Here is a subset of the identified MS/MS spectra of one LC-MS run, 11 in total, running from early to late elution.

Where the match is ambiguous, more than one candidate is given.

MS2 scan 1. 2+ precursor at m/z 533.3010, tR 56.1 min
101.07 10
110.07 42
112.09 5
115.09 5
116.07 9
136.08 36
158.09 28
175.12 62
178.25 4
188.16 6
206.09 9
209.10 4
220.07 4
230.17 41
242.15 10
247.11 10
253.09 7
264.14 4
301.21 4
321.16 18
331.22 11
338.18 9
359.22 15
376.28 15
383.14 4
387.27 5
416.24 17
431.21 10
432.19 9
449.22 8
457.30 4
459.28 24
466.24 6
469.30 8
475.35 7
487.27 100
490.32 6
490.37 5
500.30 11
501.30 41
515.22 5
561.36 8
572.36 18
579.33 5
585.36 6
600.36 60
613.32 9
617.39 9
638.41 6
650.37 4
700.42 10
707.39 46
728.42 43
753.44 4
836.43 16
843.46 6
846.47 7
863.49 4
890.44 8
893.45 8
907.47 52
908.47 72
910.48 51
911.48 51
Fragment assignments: 175.12 y1 | 338.18 y2 | 466.24 y3 | 579.33 y4 | 650.37 y5 | 707.39 y6 | 359.22 b1 | 416.24 b2 | 487.27 b3 | 600.36 b4 | 728.42 b5 | 158.09 y1-NH3 | 321.16 y2-NH3 | 449.22 y3-NH3 | 331.22 a1 | 459.28 a3 | 572.36 a4 | 700.42 a5 | 242.15 internal-IQ | 101.07 immonium Q | 112.09 immonium R-NH3 | 136.08 immonium Y | 230.17 intact tag
Putative peptide: [+229.1629]-EGAIQYR 0.99
Molecular formula: C44[13C]4H77N12[15N]O14
Monoisotopic mass: 1064.5817 Da
Explained intensity: 51%
Species: Desulfitobacterium hafniense

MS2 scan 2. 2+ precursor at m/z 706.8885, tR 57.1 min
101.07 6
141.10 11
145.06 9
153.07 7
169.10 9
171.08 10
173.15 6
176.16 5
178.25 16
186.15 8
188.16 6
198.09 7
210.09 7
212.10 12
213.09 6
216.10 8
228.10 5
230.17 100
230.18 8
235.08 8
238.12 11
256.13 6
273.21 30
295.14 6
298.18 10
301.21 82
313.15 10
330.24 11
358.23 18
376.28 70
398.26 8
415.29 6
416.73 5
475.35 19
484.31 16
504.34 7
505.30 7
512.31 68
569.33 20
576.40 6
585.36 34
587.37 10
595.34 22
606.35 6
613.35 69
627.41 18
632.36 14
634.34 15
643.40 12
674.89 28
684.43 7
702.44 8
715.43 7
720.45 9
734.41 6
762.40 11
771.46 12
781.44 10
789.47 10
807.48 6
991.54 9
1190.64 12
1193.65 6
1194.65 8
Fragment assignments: 376.28 y1 | 504.34 y2 | 358.23 b1 | 505.30 b2 | 634.34 b3 | 762.40 b4 | 587.37 y3-CH4SO | 715.43 y4-CH4SO | 991.54 y6-CH4SO | 330.24 a1 | 606.35 a3 | 734.41 a4 | 674.89 p-CH4SO^2+ | 101.07 immonium Q | 230.17 intact tag
Putative peptide: [+229.1629]-QFEQM[+15.9949]QK[+229.1629] 0.90
Molecular formula: C56[13C]8H103N13[15N]2O18S
Monoisotopic mass: 1411.7535 Da
Explained intensity: 30%
Species: Desulfitobacterium hafniense

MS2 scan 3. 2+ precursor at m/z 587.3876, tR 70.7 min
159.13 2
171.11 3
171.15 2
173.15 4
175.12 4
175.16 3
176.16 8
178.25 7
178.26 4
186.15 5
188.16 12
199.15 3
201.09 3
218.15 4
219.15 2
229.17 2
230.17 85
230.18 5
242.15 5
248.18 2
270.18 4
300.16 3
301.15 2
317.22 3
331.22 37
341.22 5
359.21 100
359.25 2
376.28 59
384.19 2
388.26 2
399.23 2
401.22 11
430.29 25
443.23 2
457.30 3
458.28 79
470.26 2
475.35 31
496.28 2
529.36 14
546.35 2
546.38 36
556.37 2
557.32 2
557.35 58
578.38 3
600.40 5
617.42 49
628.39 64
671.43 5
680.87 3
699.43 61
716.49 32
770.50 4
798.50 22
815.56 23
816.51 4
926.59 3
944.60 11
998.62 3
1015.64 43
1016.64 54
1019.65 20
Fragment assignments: 376.28 y1 | 475.35 y2 | 546.38 y3 | 617.42 y4 | 716.49 y5 | 815.56 y6 | 359.21 b1 | 458.28 b2 | 557.35 b3 | 628.39 b4 | 699.43 b5 | 798.50 b6 | 359.25 y1-NH3 | 600.40 y4-NH3 | 331.22 a1 | 430.29 a2 | 529.36 a3 | 671.43 a5 | 770.50 a6 | 578.38 p-H2O^2+ | 171.11 internal-VA | 171.15 internal-VV-CO | 199.15 internal-VV | 242.15 internal-VAA | 270.18 internal-VVA | 341.22 internal-VVAA | 230.17 intact tag
Putative peptide: [+229.1629]-EVVAAVK[+229.1629] 0.99
Molecular formula: C48[13C]8H98N10[15N]2O14
Monoisotopic mass: 1172.7535 Da
Explained intensity: 76%
Species: Desulfitobacterium hafniense

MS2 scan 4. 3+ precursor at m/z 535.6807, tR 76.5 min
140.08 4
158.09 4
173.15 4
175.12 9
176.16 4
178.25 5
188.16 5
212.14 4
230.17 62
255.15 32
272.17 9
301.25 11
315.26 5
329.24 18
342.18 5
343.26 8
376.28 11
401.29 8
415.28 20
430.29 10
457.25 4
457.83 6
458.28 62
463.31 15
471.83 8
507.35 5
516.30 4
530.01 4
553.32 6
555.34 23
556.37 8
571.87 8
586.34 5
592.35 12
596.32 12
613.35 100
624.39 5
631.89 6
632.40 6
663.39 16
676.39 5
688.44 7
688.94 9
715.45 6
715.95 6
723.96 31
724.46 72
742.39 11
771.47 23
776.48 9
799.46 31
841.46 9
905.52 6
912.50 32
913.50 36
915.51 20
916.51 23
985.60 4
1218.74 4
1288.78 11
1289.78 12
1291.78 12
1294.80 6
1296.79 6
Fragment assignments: 376.28 y1 | 463.31 y2 | 592.35 y3 | 663.39 y4 | 776.48 y5 | 905.52 y6 | 631.89 y7^2+ | 343.26 b1 | 415.28 b3^2+ | 471.83 b4^2+ | 507.35 b5^2+ | 571.87 b6^2+ | 315.26 a1 | 230.17 intact tag | 632.40 y7^2+ iso1
Putative peptide: [+229.1629]-LK[+229.1629]ELAESK[+229.1629] 0.90
Molecular formula: C64[13C]12H132N13[15N]3O20
Monoisotopic mass: 1604.0117 Da
Explained intensity: 21%
Species: Desulfitobacterium hafniense
Looks chimeric with: [+229.1629]-VEPPFPR (2+, m/z 535.82): 175.12 y1 | 272.17 y2 | 458.28 b2 | 516.30 y4 | 555.34 b3 | 613.35 y5 | 742.39 y6 | 799.46 b5

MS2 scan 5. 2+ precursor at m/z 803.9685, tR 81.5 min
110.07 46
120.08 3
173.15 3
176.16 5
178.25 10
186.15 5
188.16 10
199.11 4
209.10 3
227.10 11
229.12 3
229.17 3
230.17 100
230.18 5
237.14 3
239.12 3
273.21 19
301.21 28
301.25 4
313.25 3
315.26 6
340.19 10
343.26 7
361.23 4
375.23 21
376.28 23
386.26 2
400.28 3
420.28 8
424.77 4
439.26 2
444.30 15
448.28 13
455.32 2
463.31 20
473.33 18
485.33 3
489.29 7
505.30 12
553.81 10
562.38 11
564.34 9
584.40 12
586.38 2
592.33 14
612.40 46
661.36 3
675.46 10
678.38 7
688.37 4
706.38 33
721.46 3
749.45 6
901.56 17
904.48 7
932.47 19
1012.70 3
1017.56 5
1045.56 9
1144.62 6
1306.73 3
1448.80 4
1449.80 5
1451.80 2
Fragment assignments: 376.28 y1 | 463.31 y2 | 562.38 y3 | 675.46 y4 | 901.56 y6 | 1306.73 y10 | 301.21 b1 | 448.28 b2 | 505.30 b3 | 592.33 b4 | 706.38 b5 | 932.47 b7 | 1045.56 b8 | 1144.62 b9 | 688.37 b5-H2O | 273.21 a1 | 420.28 a2 | 564.34 a4 | 678.38 a5 | 904.48 a7 | 1017.56 a8 | 340.19 internal-PEL | 439.26 internal-PELV | 120.08 immonium F | 230.17 intact tag
Putative peptide: [+229.1629]-AFGSNPELVSK[+229.1629] 0.99
Molecular formula: C67[13C]8H121N15[15N]2O21
Monoisotopic mass: 1605.9132 Da
Explained intensity: 56%
Species: Desulfitobacterium hafniense

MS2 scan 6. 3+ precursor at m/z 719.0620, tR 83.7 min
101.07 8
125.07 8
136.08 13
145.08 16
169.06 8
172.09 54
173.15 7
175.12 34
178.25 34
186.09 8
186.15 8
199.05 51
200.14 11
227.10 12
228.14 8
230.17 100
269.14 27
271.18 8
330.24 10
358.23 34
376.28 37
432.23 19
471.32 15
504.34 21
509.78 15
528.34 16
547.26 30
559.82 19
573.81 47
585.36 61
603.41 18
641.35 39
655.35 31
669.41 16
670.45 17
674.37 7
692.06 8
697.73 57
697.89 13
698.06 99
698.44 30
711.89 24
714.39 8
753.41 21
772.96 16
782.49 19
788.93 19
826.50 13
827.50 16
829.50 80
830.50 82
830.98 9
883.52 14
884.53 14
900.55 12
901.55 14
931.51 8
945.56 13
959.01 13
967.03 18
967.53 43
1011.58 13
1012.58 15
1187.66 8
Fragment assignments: 175.12 y1 | 432.23 b2 | 547.26 b3 | 509.78 b5^2+ | 573.81 b6^2+ | 655.35 b7^2+ | 711.89 b8^2+ | 271.18 y2-NH3 | 669.41 y6-CH4SO | 782.49 y7-CH4SO | 945.56 y8-CH4SO | 1187.66 y10-CH4SO | 697.73 p-CH4SO^3+ | 101.07 immonium Q | 136.08 immonium Y | 230.17 intact tag | 698.06 p-CH4SO^3+ iso1
Putative peptide: [+229.1629]-SDDK[+229.1629]NQYLM[+15.9949]AINIR 0.90
Molecular formula: C87[13C]8H157N23[15N]2O29S
Monoisotopic mass: 2154.1509 Da
Explained intensity: 35%
Species: Desulfitobacterium hafniense

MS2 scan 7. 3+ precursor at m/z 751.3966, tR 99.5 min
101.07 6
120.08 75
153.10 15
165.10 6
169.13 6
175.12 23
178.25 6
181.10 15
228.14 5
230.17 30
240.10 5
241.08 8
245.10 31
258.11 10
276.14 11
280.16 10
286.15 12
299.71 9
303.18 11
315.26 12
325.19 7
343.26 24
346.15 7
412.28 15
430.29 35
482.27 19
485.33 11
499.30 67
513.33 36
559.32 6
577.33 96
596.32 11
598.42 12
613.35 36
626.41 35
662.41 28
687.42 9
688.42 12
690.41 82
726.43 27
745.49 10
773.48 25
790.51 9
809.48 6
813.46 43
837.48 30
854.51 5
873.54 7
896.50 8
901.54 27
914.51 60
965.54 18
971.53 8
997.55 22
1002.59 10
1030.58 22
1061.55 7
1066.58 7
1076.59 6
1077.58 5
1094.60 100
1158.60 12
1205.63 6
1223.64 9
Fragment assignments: 175.12 y1 | 303.18 y2 | 499.30 y4 | 613.35 y5 | 726.43 y6 | 813.46 y7 | 914.51 y8 | 1061.55 y9 | 1158.60 y10 | 343.26 b1 | 430.29 b2 | 577.33 b3 | 690.41 b4 | 837.48 b5 | 965.54 b6 | 286.15 y2-NH3 | 482.27 y4-NH3 | 596.32 y5-NH3 | 896.50 y8-H2O | 997.55 y9-CH4SO | 1094.60 y10-CH4SO | 1223.64 y11-CH4SO | 412.28 b2-H2O | 513.33 b3-CH4SO | 559.32 b3-H2O | 626.41 b4-CH4SO | 773.48 b5-CH4SO | 901.54 b6-CH4SO | 1030.58 b7-CH4SO | 315.26 a1 | 662.41 a4 | 809.48 a5 | 228.14 internal-LN | 240.10 internal-QE-H2O | 245.10 internal-PM[+15.9949] | 258.11 internal-QE | 276.14 internal-FQ | 325.19 internal-LNP | 346.15 internal-PM[+15.9949]T | 101.07 immonium Q | 120.08 immonium F | 230.17 intact tag
Putative peptide: [+229.1629]-ISM[+15.9949]IFQEPM[+15.9949]TSLNPVQR 0.99
Molecular formula: C95[13C]4H163N24[15N]O30S2
Monoisotopic mass: 2251.1544 Da
Explained intensity: 86%
Species: Desulfitobacterium hafniense

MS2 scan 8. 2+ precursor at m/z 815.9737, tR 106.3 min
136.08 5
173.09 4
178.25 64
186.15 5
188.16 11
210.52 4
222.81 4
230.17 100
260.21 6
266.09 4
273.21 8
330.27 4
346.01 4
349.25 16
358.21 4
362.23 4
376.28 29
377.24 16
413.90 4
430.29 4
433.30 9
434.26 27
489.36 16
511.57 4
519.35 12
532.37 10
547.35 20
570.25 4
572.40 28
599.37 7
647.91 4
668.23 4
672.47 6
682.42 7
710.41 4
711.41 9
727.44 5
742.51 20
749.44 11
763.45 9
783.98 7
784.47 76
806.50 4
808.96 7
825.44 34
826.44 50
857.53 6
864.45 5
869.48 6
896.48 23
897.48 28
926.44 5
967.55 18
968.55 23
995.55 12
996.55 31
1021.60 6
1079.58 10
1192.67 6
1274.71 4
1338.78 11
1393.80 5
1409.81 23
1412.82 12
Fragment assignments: 376.28 y1 | 489.36 y2 | 806.50 y5 | 377.24 b1 | 434.26 b2 | 547.35 b3 | 710.41 b4 | 825.44 b5 | 896.48 b6 | 995.55 b7 | 572.40 y3-CH4SO | 742.51 y5-CH4SO | 857.53 y6-CH4SO | 349.25 a1 | 519.35 a3 | 682.42 a4 | 967.55 a7 | 783.98 p-CH4SO^2+ | 136.08 immonium Y | 230.17 intact tag | 968.55 a7 iso1
Putative peptide: [+229.1629]-FGLYDAVM[+15.9949]LK[+229.1629] 0.99
Molecular formula: C71[13C]8H125N13[15N]2O19S
Monoisotopic mass: 1629.9206 Da
Explained intensity: 46%
Species: Desulfitobacterium hafniense

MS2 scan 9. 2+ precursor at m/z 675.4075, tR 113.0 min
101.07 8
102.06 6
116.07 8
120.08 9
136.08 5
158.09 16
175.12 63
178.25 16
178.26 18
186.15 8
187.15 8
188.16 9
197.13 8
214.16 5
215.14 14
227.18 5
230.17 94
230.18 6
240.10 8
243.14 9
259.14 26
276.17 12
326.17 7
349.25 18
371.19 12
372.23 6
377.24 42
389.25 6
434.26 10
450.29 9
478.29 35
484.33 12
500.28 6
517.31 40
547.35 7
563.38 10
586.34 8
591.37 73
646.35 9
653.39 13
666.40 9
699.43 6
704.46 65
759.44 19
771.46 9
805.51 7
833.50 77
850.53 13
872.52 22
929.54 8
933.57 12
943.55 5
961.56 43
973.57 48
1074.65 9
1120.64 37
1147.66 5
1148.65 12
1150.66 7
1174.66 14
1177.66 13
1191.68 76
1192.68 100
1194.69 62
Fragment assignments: 175.12 y1 | 276.17 y2 | 389.25 y3 | 517.31 y4 | 646.35 y5 | 759.44 y6 | 872.52 y7 | 973.57 y8 | 377.24 b1 | 478.29 b2 | 591.37 b3 | 704.46 b4 | 833.50 b5 | 961.56 b6 | 1074.65 b7 | 158.09 y1-NH3 | 259.14 y2-NH3 | 372.23 y3-NH3 | 500.28 y4-NH3 | 943.55 b6-H2O | 349.25 a1 | 450.29 a2 | 563.38 a3 | 805.51 a5 | 933.57 a6 | 666.40 p-H2O^2+ | 187.15 internal-TL-CO | 197.13 internal-TL-H2O | 215.14 internal-TL | 227.18 internal-LL | 243.14 internal-LE | 371.19 internal-LEQ | 101.07 immonium Q | 102.06 immonium E | 120.08 immonium F | 230.17 intact tag
Putative peptide: [+229.1629]-FTLLEQLTR 0.99
Molecular formula: C59[13C]4H105N14[15N]O17
Monoisotopic mass: 1348.7917 Da
Explained intensity: 63%
Species: Desulfitobacterium hafniense

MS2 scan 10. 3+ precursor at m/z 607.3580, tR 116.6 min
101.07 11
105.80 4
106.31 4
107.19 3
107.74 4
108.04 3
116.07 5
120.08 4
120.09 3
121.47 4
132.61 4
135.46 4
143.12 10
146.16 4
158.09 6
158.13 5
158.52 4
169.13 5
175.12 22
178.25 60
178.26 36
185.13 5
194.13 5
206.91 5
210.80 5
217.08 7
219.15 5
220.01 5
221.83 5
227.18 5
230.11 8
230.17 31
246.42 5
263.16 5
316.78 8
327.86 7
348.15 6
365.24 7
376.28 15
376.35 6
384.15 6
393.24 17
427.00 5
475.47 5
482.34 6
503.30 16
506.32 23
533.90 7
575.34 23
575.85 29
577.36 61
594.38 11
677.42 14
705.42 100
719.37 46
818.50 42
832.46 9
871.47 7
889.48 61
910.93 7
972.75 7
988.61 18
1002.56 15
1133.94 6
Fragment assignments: 175.12 y1 | 503.30 y4 | 719.37 y6 | 832.46 y7 | 889.48 y8 | 1002.56 y9 | 393.24 b1 | 506.32 b2 | 577.36 b3 | 705.42 b4 | 818.50 b5 | 988.61 b7 | 158.09 y1-NH3 | 871.47 y8-H2O | 365.24 a1 | 677.42 a4 | 185.13 internal-LA | 217.08 internal-SE | 227.18 internal-LL | 230.11 internal-TQ | 101.07 immonium Q | 230.17 intact tag
Putative peptide: [+229.1629]-YLAQLLGISETQVR 0.99
Molecular formula: C79[13C]4H139N20[15N]O24
Monoisotopic mass: 1819.0406 Da
Explained intensity: 59%
Species: Desulfitobacterium hafniense

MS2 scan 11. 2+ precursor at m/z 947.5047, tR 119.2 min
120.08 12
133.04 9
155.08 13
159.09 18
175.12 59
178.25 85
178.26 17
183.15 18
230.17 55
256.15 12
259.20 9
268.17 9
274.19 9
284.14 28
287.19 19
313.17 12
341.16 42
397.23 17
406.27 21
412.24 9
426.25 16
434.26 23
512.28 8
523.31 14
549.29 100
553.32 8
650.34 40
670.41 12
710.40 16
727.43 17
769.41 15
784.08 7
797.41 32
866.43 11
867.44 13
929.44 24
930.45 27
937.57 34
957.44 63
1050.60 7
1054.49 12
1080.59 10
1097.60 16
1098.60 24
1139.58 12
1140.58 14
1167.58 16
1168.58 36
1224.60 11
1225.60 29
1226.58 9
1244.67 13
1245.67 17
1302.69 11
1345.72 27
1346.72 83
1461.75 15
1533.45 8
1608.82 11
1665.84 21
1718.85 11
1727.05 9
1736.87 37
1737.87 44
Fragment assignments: 175.12 y1 | 274.19 y2 | 670.41 y5 | 727.43 y6 | 937.57 y8 | 1097.60 y9 | 1244.67 y10 | 1345.72 y11 | 287.19 b1 | 434.26 b2 | 549.29 b3 | 650.34 b4 | 797.41 b5 | 957.44 b6 | 1054.49 b7 | 1167.58 b8 | 1224.60 b9 | 710.40 y6-NH3 | 259.20 a1 | 406.27 a2 | 769.41 a5 | 929.44 a6 | 1139.58 a8 | 155.08 internal-GP | 256.15 internal-PW-CO | 268.17 internal-PIG | 284.14 internal-PW | 341.16 internal-GPW | 397.23 internal-PWI | 120.08 immonium F | 133.04 immonium C(cam) | 159.09 immonium W | 230.17 intact tag | 930.45 a6 iso1 | 1140.58 a8 iso1 | 1245.67 y10 iso1
Putative peptide: [+229.1629]-GFDTFC[+57.0215]PIGPWIVR 0.99
Molecular formula: C87[13C]4H133N20[15N]O21S
Monoisotopic mass: 1892.9810 Da
Explained intensity: 60%
Species: Desulfitobacterium hafniense

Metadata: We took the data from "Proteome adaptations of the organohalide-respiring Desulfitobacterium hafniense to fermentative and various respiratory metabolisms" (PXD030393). The sample material stems from Desulfitobacterium hafniense DCB-2. The sample: strain: DCB-2; material: cells; extract: OFF-Gel peptide fraction; fraction: 07. The peptides result from digestion with trypsin. The measurements used Orbitrap Fusion Lumos as the mass spectrometer and HCD for fragmentation.